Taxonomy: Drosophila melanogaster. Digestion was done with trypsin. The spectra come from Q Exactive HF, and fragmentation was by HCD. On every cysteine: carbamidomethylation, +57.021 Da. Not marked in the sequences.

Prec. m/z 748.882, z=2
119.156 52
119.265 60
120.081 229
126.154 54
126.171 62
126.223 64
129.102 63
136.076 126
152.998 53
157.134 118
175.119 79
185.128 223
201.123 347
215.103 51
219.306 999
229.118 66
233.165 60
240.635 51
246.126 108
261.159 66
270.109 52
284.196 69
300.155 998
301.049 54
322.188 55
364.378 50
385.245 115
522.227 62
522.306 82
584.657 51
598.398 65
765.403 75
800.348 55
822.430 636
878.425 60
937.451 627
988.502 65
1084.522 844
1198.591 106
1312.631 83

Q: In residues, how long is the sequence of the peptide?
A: Length: 13 residues.

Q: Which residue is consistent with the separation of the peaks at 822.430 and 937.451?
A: Delta = 115.021; match: aspartate (D) (residue mass 115.027).

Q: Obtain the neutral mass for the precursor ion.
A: Evaluating 2 × (m/z − 1.00728) gives 1495.749 Da.

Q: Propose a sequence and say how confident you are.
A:
- LADIFDGGWSIFR, 99%

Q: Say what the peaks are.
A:
mz,ion
300.155,b3
1084.522,y9
822.430,y7
937.451,y8
201.123,internal-SI
120.081,imm. F
185.128,b2
157.134,a2
1312.631,y11
522.306,y4
175.119,y1
765.403,y6
261.159,internal-IF
229.118,internal-DI
233.165,internal-IF-CO
322.188,y2

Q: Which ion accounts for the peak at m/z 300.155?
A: The peak at m/z 300.155 belongs to b3, i.e. the first 3 residues (LAD), charge 1+.